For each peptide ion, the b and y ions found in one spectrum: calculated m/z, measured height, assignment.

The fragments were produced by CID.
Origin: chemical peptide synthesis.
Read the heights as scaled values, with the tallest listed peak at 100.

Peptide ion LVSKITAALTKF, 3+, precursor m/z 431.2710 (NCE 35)
166.086: 2 [y1]
213.160: 14 [b2]
214.647: 2 [b4(2+)]
254.660: 4 [y4(2+)]
290.179: 5 [y5(2+)]
294.181: 2 [y2]
300.192: 3 [b3]
321.713: 4 [b6(2+)]
325.697: 3 [y6(2+)]
357.231: 3 [b7(2+)]
376.221: 2 [y7(2+)]
392.750: 13 [b8(2+)]
395.229: 14 [y3]
449.292: 5 [b9(2+)]
496.811: 2 [y9(2+)]
499.816: 2 [b10(2+)]
508.313: 15 [y4]
540.327: 100 [y10(2+)]
541.371: 79 [b5]
563.863: 2 [b11(2+)]
579.350: 6 [y5]
589.861: 18 [y11(2+)]
642.419: 2 [b6]
650.387: 3 [y6]
713.456: 5 [b7]
784.493: 4 [b8]
864.519: 2 [y8]

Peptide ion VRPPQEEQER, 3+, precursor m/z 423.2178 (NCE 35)
175.119: 6 [y1]
216.614: 2 [y3(2+)]
225.645: 3 [b4(2+)]
256.177: 59 [b2]
281.135: 5 [y4(2+)]
289.674: 55 [b5(2+)]
304.162: 10 [y2]
345.656: 16 [y5(2+)]
353.230: 5 [b3]
354.195: 24 [b6(2+)]
409.686: 7 [y6(2+)]
432.220: 26 [y3]
458.212: 1 [y7(2+)]
482.746: 8 [b8(2+)]
506.738: 100 [y8(2+)]
547.267: 4 [b9(2+)]
561.263: 27 [y4]
578.341: 14 [b5]
584.789: 13 [y9(2+)]
690.305: 49 [y5]
707.383: 4 [b6]

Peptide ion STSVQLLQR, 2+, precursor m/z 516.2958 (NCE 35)
175.119: 21 [y1]
189.087: 21 [b2]
276.119: 4 [b3]
303.178: 69 [y2]
329.206: 14 [y5(2+)]
375.187: 14 [b4]
378.740: 2 [y6(2+)]
416.262: 55 [y3]
422.256: 41 [y7(2+)]
472.780: 5 [y8(2+)]
503.246: 19 [b5]
529.346: 53 [y4]
616.330: 23 [b6]
657.404: 100 [y5]
729.414: 30 [b7]
756.473: 25 [y6]
843.505: 84 [y7]
857.473: 31 [b8]

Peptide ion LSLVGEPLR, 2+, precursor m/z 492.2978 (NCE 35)
201.123: 6 [b2]
314.207: 11 [b3]
385.256: 37 [y3]
392.240: 24 [y7(2+)]
413.276: 34 [b4]
435.756: 3 [y8(2+)]
470.297: 6 [b5]
514.298: 11 [y4]
571.320: 100 [y5]
599.340: 5 [b6]
670.388: 31 [y6]
783.472: 13 [y7]
870.504: 3 [y8]

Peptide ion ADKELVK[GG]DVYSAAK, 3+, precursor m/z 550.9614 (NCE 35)
187.071: 3 [b2]
218.150: 2 [y2]
289.187: 3 [y3]
315.166: 6 [b3]
319.679: 1 [y6(2+)]
328.684: 2 [b6(2+)]
376.219: 14 [y4]
377.193: 3 [y7(2+)]
444.209: 5 [b4]
449.753: 17 [b7(2+)]
498.261: 81 [y8(2+)]
507.267: 25 [b8(2+)]
539.282: 100 [y5]
557.293: 12 [b5]
604.338: 5 [y10(2+)]
638.351: 39 [y6]
656.361: 67 [b6]
668.859: 5 [y11(2+)]
681.849: 2 [b11(2+)]
717.367: 4 [b12(2+)]
732.906: 18 [y12(2+)]
753.378: 58 [y7]
790.420: 7 [y13(2+)]
898.499: 3 [b7]
995.516: 4 [y8]
1013.526: 2 [b8]

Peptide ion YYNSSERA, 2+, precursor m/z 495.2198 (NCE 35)
246.156: 2 [y2]
327.134: 38 [b2]
375.199: 5 [y3]
413.688: 2 [y7(2+)]
441.177: 13 [b3]
450.696: 10 [b7(2+)]
462.231: 13 [y4]
528.209: 5 [b4]
549.263: 23 [y5]
615.241: 2 [b5]
663.306: 100 [y6]
826.369: 5 [y7]

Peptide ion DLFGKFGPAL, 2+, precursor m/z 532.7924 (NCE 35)
229.118: 27 [b2]
300.192: 4 [y3]
357.213: 3 [y4]
376.187: 20 [b3]
383.200: 1 [b7(2+)]
418.737: 52 [y8(2+)]
431.727: 2 [b8(2+)]
433.208: 6 [b4]
467.245: 12 [b9(2+)]
475.279: 4 [y9(2+)]
504.282: 16 [y5]
561.303: 7 [b5]
632.377: 6 [y6]
689.398: 60 [y7]
708.372: 3 [b6]
765.393: 5 [b7]
836.466: 100 [y8]
933.483: 5 [b9]

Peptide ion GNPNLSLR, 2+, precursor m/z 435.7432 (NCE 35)
172.072: 8 [b2]
175.119: 1 [y1]
288.203: 1 [y2]
350.211: 100 [y6(2+)]
375.235: 9 [y3]
488.319: 2 [y4]
496.251: 4 [b5]
602.362: 1 [y5]
699.415: 28 [y6]

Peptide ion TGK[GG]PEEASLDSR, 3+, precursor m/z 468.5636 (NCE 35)
159.076: 6 [b2]
175.119: 3 [y1]
201.111: 5 [b3(2+)]
245.635: 8 [y4(2+)]
262.151: 35 [y2]
289.151: 16 [y5(2+)]
314.158: 7 [b5(2+)]
324.669: 17 [y6(2+)]
377.178: 96 [y3]
378.680: 36 [b6(2+)]
389.190: 7 [y7(2+)]
401.214: 51 [b3]
414.198: 100 [b7(2+)]
453.712: 4 [y8(2+)]
457.714: 40 [b8(2+)]
490.262: 61 [y4]
498.267: 3 [b4]
502.238: 53 [y9(2+)]
514.256: 40 [b9(2+)]
571.770: 30 [b10(2+)]
577.294: 81 [y5]
615.286: 7 [b11(2+)]
623.307: 14 [y10(2+)]
627.310: 12 [b5]
648.331: 20 [y6]
651.818: 5 [y11(2+)]
756.352: 16 [b6]
777.374: 3 [y7]
827.389: 14 [b7]
914.421: 5 [b8]

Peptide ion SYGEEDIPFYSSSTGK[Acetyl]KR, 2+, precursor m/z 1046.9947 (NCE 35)
530.341: 2 [y4]
631.389: 2 [y5]
650.338: 5 [y11(2+)]
681.236: 6 [b6]
706.880: 8 [y12(2+)]
718.421: 3 [y6]
764.394: 3 [y13(2+)]
794.320: 5 [b7]
805.453: 5 [y7]
828.915: 4 [y14(2+)]
892.485: 13 [y8]
893.436: 3 [y15(2+)]
921.947: 6 [y16(2+)]
1003.479: 2 [y17(2+)]
1038.442: 1 [b9]
1055.548: 6 [y9]
1201.505: 2 [b10]
1202.616: 4 [y10]
1299.669: 100 [y11]
1412.753: 12 [y12]
1527.780: 3 [y13]

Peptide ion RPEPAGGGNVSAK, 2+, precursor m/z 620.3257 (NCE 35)
218.150: 14 [y2]
254.161: 36 [b2]
305.182: 43 [y3]
383.204: 50 [b3]
404.250: 14 [y4]
418.704: 14 [b9(2+)]
468.238: 36 [b10(2+)]
493.749: 21 [y11(2+)]
511.754: 29 [b11(2+)]
542.275: 14 [y12(2+)]
547.273: 14 [b12(2+)]
551.294: 21 [b5]
575.315: 14 [y6]
608.315: 43 [b6]
665.337: 7 [b7]
689.358: 14 [y8]
722.358: 7 [b8]
836.401: 71 [b9]
857.448: 100 [y10]
935.469: 79 [b10]
986.490: 29 [y11]
1022.501: 64 [b11]
1083.543: 36 [y12]
1093.538: 100 [b12]

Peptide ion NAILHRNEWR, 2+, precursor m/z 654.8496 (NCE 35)
299.171: 10 [b3]
361.198: 79 [y2]
412.255: 1 [b4]
449.226: 2 [y6(2+)]
474.754: 2 [b8(2+)]
490.241: 2 [y3]
505.768: 3 [y7(2+)]
549.314: 3 [b5]
562.310: 2 [y8(2+)]
567.794: 8 [b9(2+)]
597.828: 7 [y9(2+)]
604.284: 11 [y4]
705.415: 4 [b6]
760.385: 2 [y5]
819.458: 6 [b7]
897.444: 2 [y6]
948.501: 100 [b8]
1010.528: 2 [y7]
1134.580: 13 [b9]